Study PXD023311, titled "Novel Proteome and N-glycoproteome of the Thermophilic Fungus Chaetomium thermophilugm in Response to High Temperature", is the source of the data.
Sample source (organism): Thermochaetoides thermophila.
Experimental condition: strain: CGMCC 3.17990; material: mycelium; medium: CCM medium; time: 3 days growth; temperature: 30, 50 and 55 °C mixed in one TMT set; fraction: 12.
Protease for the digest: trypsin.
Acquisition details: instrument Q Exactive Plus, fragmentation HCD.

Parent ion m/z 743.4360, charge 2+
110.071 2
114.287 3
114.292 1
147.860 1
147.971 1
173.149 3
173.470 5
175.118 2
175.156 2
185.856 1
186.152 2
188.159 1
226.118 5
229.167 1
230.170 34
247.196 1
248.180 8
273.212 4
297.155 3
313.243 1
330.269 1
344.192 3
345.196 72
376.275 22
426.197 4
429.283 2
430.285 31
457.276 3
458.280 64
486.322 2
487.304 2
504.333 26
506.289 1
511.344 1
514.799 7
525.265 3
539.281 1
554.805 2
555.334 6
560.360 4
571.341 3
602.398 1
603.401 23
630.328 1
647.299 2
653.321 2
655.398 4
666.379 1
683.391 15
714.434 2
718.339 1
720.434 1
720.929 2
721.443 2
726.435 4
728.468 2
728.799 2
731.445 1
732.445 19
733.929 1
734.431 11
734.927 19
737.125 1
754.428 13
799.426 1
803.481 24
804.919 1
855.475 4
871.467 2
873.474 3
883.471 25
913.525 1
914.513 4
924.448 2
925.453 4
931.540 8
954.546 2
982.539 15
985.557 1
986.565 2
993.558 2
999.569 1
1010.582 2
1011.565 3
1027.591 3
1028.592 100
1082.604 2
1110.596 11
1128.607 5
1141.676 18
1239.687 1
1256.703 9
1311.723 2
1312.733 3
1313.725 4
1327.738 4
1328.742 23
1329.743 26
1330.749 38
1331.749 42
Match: [TMT6plex]-DLPQAEVQK[TMT6plex]
Assignment confidence: 99%
Close rivals: n/a
Elemental formula: C60[13C]8H114N14[15N]2O20
Monoisotopic mass: 1484.8604 Da
Matched intensity: 70%
Bonds covered: 8 of 8
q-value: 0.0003
Protein match: Fatty acid synthase subunit beta (CTHT_0037750, G0S867)
Protein positions: 355-363
Order not fixed by the main ion series: none
Fragment assignments: y1 376.275; y2 504.333; y3 603.401; y4 732.445; y5 803.481; y6 931.540; y7 1028.592; y7++ 514.799; y8 1141.676; y8++ 571.341; b1 345.196; b2 458.280; b3 555.334; b4 683.391; b5 754.428; b6 883.471; b7 982.539; b8 1110.596; y2-H2O 486.322; y2-NH3 487.304; y4-H2O 714.434; y6-H2O 913.525; y6-NH3 914.513; y7-H2O 1010.582; y7-NH3 1011.565; y7-NH3++ 506.289; a2 430.285; a4 655.398; a5 726.435; a6 855.475; a7 954.546; a8 1082.604; parent-H2O++ 734.431; parent-NH3++ 734.927; int. PQ 226.118; int. PQA 297.155; int. PQAE 426.197; int. PQAEV 525.265; int. PQAEVQ 653.321; whole tag 230.170